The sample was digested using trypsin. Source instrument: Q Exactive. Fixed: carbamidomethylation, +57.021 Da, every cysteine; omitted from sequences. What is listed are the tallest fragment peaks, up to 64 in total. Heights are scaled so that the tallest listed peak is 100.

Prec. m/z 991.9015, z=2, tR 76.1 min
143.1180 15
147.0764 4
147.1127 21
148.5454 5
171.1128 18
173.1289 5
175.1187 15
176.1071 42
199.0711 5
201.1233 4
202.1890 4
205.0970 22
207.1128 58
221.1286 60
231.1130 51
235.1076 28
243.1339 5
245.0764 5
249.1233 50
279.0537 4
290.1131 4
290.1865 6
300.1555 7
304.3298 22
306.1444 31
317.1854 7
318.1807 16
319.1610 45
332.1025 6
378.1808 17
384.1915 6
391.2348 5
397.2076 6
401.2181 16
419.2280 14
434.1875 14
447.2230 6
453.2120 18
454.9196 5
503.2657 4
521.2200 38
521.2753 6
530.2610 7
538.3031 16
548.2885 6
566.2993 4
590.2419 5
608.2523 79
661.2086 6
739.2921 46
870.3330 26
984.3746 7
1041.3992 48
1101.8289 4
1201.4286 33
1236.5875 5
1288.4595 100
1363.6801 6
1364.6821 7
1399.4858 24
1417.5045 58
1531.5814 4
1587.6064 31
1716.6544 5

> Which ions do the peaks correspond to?
147.11 y1, 319.16 y3, 434.19 y4, 521.22 y5, 608.25 y6, 739.29 y7, 870.33 y8, 984.37 y9, 1041.40 y10, 1201.43 y11, 1288.46 y12, 1417.50 y13, 1587.61 y15, 249.12 b2, 453.21 b4, 566.30 b5, 590.24 y6-H2O, 1399.49 y13-H2O, 1716.65 y16-H2O, 231.11 b2-H2O, 378.18 b3-H2O, 548.29 b5-H2O, 221.13 a2, 538.30 a5, 143.12 int(GL-CO), 171.11 int(GL), 205.10 int(FG), 243.13 int(LE), 300.16 int(GLE), 306.14 int(TFG), 318.18 int(FGL), 332.10 int(CGN), 419.23 int(TFGL), 447.22 int(FGLE)

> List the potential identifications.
{"FTFGLESCGNMMSSN(deam)GDK": 0.99}

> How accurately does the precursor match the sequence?
That is an error of +1.4 ppm, since the calculated m/z is 991.9001.